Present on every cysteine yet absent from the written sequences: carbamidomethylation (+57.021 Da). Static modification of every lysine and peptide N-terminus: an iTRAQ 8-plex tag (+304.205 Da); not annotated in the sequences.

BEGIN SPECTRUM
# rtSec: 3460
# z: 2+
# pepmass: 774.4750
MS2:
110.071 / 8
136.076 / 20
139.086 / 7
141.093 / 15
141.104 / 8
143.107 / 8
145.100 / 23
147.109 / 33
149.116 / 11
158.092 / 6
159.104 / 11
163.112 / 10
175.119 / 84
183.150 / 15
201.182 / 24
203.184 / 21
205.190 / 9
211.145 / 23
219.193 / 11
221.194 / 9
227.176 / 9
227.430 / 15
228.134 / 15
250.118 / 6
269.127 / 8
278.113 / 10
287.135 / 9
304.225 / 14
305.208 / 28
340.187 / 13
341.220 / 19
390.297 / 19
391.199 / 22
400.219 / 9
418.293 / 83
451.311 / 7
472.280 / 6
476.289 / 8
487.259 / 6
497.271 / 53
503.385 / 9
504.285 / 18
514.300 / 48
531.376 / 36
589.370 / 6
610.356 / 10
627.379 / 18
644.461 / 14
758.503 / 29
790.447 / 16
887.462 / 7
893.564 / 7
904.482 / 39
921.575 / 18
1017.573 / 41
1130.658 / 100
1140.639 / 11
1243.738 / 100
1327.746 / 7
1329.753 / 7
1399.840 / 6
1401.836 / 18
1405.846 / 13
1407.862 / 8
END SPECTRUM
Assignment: ILLNYLPLER
P(correct): 99%
Calculated mass: 1546.9390 Da
Share of listed intensity explained: 61%
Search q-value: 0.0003
Species: Capra hircus
Precursor neutral mass: 1546.935 Da
Assignments:
1130.658 → y9
175.119 → y1
418.293 → b1
497.271 → y4-NH3
514.300 → y4
1017.573 → y8
904.482 → y7
531.376 → b2
758.503 → b4
211.145 → internal LP
391.199 → internal LNY
136.076 → immonium Y
341.220 → internal LLN
390.297 → a1
627.379 → y5
921.575 → b5
790.447 → y6
183.150 → internal LP-CO
228.134 → internal LN
644.461 → b3
340.187 → internal PLE
610.356 → y5-NH3
278.113 → internal NY
400.219 → y3-NH3
287.135 → y2-NH3
227.176 → internal LL
503.385 → a2
887.462 → y7-NH3
158.092 → y1-NH3
250.118 → internal NY-CO

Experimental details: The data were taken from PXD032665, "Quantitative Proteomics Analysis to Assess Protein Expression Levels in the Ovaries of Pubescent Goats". Taxon: Capra hircus. Recorded for this sample: strain: Anhui white goat; material: ovary; itraq mix: prepubertal and pubertal ovaries. The proteins were cleaved with trypsin. Spectrometer: Q Exactive HF.